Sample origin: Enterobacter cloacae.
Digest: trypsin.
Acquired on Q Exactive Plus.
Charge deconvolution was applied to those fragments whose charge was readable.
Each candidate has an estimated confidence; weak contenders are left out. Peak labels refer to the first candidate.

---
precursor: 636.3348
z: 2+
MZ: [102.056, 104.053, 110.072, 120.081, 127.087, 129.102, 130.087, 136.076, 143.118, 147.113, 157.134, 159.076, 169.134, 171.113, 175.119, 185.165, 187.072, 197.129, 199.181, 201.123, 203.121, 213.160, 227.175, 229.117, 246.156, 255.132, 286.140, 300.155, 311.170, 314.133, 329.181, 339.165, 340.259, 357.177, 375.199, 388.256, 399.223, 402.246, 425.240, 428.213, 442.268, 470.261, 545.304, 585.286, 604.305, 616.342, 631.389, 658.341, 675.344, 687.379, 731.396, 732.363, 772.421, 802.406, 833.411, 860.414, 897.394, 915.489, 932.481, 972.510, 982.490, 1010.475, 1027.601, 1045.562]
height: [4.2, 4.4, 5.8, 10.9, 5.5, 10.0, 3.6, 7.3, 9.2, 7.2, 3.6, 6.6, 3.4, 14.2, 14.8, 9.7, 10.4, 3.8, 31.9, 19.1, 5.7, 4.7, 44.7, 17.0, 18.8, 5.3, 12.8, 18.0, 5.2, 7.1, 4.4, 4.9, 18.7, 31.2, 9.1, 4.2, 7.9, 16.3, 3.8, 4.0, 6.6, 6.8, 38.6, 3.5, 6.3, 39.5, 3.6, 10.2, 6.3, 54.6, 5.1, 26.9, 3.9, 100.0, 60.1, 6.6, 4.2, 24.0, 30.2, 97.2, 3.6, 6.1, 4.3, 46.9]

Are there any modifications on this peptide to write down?
None to report.

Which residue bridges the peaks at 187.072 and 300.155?
gap=113.083; residue=leucine or isoleucine (L/I); residue mass=113.084

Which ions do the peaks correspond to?
102.056 [imm. E]; 143.118 [int. IG-28]; 159.076 [a2]; 171.113 [int. IG]; 175.119 [y1]; 187.072 [b2]; 201.123 [int. DI-28]; 229.117 [int. DI]; 246.156 [y2]; 286.140 [int. DIG]; 300.155 [b3]; 329.181 [a4]; 339.165 [b4-18]; 357.177 [b4]; 375.199 [y3]; 399.223 [int. DIGL]; 442.268 [a5]; 470.261 [b5]; 545.304 [y5]; 585.286 [b6]; 616.342 [y6]; 687.379 [y7]; 802.406 [y8]; 915.489 [y9]; 972.510 [y10]

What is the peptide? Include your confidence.
ADIGLDAAGIEAR
Match probability: 99%

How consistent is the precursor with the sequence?
Theory gives m/z 636.3331; the error is then +2.6 ppm.

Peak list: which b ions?
b2, b3, b4, b5 and b6.